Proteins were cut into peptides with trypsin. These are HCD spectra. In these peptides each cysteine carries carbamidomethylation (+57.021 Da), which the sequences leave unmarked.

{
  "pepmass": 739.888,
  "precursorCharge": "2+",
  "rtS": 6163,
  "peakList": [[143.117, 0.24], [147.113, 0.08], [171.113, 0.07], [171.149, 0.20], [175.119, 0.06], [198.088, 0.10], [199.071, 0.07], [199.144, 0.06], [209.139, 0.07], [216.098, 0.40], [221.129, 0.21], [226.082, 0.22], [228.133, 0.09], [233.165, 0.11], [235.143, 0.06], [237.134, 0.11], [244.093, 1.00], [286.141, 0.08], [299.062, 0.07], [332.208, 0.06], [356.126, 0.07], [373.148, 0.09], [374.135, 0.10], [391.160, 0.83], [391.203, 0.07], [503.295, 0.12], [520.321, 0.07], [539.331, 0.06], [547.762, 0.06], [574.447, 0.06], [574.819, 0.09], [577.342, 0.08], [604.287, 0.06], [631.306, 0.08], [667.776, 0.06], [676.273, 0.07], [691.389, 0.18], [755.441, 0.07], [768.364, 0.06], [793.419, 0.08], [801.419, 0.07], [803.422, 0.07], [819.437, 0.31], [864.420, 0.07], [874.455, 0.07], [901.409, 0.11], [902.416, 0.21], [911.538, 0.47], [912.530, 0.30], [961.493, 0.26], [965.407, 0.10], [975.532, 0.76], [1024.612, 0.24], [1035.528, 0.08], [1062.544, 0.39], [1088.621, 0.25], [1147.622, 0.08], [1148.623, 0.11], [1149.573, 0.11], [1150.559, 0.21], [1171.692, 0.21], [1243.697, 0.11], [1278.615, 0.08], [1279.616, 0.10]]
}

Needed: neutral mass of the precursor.
1477.761 Da, where the mass equals 2 times (m/z − 1.00728).

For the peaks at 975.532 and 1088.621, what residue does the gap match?
Gap: 113.089 | Match: leucine or isoleucine (L/I) | Residue mass: 113.084

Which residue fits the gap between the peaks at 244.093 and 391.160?
The two peaks differ by 147.067; this matches phenylalanine (F), residue mass 147.068.

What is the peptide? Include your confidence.
NEFLGVQNM(ox)GLIK, probability 0.99

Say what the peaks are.
internal LG-CO 143.117, y1+ 147.113, internal LG 171.113, a2+ 216.098, b2-H2O+ 226.082, internal VQ 228.133, b2+ 244.093, b3-H2O+ 373.148, b3-NH3+ 374.135, b3+ 391.160, y5+ 577.342, y6+ 691.389, y7-CH4SO+ 755.441, y7+ 819.437, y9+ 975.532, y10-CH4SO+ 1024.612, y10+ 1088.621, y11-CH4SO+ 1171.692

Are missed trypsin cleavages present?
No site was missed.